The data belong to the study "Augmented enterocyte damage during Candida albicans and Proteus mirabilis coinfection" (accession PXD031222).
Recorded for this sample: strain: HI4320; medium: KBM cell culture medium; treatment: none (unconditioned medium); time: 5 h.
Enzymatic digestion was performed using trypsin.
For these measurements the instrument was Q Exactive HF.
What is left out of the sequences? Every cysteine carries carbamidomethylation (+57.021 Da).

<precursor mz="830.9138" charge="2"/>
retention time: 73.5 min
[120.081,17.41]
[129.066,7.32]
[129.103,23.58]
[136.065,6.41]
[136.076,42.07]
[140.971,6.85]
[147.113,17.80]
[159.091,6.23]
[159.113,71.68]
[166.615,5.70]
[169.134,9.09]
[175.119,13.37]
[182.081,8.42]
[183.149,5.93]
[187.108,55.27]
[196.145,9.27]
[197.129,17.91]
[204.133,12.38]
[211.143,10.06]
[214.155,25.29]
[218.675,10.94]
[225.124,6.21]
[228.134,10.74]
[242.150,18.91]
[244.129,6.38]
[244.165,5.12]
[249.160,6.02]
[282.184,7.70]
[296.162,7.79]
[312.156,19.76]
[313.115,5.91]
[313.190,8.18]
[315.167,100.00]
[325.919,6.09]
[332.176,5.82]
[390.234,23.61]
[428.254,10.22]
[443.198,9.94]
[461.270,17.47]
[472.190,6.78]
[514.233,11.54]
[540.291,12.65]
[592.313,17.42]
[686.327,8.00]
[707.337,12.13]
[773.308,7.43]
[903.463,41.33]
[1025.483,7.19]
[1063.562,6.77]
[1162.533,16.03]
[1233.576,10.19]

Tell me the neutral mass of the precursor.
1659.813 Da, calculated as (m/z − 1.00728) × 2.

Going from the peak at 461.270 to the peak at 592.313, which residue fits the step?
Gap of 131.043 observed, consistent with residue mass 131.040 for methionine (M).

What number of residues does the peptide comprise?
A total of 17 residues.

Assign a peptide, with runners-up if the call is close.
SVQIAGSDPVDMATAAK [confident]

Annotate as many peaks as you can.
{"internal-AG": 129.066, "y1-18": 129.103, "y1": 147.113, "a2": 159.113, "internal-PV-28": 169.134, "b2": 187.108, "internal-PV": 197.129, "internal-QI-28": 214.155, "internal-VQ": 228.134, "internal-QI": 242.150, "internal-ATA": 244.129, "internal-DPV": 312.156, "b3": 315.167, "y4": 390.234, "b4": 428.254, "internal-PVDM": 443.198, "y5": 461.270, "internal-PVDMA": 514.233, "y6": 592.313, "y7": 707.337, "y9": 903.463, "y12": 1162.533, "y13": 1233.576}

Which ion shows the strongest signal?
For m/z 315.167, the assignment is b3: the first 3 residues (SVQ), charge 1+.

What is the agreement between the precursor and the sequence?
m/z calculated: 830.9142. Resulting error: -0.4 ppm.